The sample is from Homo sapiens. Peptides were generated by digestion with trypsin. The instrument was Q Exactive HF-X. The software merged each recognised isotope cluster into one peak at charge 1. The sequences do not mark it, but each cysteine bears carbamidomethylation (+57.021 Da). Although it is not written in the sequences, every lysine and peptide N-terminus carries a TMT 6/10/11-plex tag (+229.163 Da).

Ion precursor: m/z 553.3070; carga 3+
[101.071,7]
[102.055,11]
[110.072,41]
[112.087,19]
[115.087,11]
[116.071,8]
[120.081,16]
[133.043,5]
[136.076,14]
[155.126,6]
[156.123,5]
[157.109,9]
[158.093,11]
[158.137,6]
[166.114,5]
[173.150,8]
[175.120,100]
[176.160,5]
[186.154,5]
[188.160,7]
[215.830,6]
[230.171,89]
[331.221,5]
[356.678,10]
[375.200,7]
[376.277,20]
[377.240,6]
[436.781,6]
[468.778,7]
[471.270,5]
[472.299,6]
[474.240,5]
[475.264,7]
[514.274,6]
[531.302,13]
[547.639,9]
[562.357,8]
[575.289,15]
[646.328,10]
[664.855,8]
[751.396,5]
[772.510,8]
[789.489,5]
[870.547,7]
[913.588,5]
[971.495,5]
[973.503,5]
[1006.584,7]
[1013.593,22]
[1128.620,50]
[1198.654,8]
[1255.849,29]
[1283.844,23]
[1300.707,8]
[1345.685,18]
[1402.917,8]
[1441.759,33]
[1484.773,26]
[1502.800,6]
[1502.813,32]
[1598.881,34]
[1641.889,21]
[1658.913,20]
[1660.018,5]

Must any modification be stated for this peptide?
No, none to report.

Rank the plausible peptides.
FKYDDAERR - firm, 99%

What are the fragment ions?
y1 at 175.120, y2 at 331.221, y2(2+) at 166.114, y4 at 531.302, y5 at 646.328, b1 at 377.240, b6 at 1198.654, y1-18 at 157.109, y1-17 at 158.093, y4-17 at 514.274, immonium E at 102.055, immonium R-17 at 112.087, immonium F at 120.081, immonium Y at 136.076, whole tag at 230.171

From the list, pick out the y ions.
y1, y2, y4 and y5.

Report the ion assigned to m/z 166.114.
The peak at m/z 166.114 is the ion y2(2+), which here means the last 2 residues (RR), charge 2+.

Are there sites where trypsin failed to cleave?
Yes, 2: after K2 and R8.